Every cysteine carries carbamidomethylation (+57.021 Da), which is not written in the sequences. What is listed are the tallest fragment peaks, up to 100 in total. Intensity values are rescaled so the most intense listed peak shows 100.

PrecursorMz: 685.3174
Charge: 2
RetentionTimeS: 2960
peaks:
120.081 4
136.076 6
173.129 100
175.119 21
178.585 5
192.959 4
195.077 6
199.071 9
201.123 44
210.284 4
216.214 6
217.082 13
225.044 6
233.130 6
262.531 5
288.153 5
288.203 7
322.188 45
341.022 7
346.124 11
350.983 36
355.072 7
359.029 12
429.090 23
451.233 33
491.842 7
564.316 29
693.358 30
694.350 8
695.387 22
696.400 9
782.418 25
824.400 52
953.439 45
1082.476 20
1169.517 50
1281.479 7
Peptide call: SLSEEMELEFR (firm)
Mods: none; Theoretical neutral mass: 1368.6231 Da; Mass error: -2.1 ppm; Explained intensity: 70%; Bonds covered: 9 of 10; Protein's organism: Homo sapiens; Residues the ladder does not order: S1-L2
Ions assigned: 120.081 -> immonium F; 173.129 -> a2; 175.119 -> y1; 199.071 -> int(SE-H2O); 201.123 -> b2; 217.082 -> int(SE); 288.153 -> b3; 322.188 -> y2; 346.124 -> int(SEE); 451.233 -> y3; 564.316 -> y4; 693.358 -> y5; 824.400 -> y6; 953.439 -> y7; 1082.476 -> y8; 1169.517 -> y9

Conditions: Organism: Homo sapiens. MS/MS fragmentation: HCD.